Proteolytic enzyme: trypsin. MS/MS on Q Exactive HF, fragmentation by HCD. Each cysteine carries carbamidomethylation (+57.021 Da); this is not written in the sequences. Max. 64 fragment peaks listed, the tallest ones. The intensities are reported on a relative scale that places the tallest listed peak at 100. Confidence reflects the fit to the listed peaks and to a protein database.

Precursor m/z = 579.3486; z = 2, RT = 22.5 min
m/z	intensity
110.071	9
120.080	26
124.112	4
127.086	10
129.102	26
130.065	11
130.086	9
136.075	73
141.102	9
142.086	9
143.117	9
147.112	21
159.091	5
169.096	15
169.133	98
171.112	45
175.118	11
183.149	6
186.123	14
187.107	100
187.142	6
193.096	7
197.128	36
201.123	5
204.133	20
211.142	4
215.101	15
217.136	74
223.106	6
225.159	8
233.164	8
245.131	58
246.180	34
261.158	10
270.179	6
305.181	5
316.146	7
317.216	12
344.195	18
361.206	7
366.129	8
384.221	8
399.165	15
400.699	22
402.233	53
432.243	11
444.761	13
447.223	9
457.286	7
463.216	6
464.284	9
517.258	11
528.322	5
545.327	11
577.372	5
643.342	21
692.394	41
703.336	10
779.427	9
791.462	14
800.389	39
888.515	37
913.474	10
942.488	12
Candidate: IGVPVFLADVK
P(correct): 99%
Mods: none
Chemical formula: C56H92N12O14
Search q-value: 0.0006
Precursor neutral mass: 1156.683 Da
Residues the ladder does not order: I1-G2
Ions assigned: 120.080 = immonium F; 129.102 = y1-H2O; 130.086 = y1-NH3; 143.117 = a2; 147.112 = y1; 171.112 = b2; 246.180 = y2; 270.179 = b3; 344.195 = int PVF; 361.206 = y3; 432.243 = y4; 444.761 = y8++; 447.223 = int FLAD; 545.327 = y5; 643.342 = int PVFLAD; 692.394 = y6; 791.462 = y7; 888.515 = y8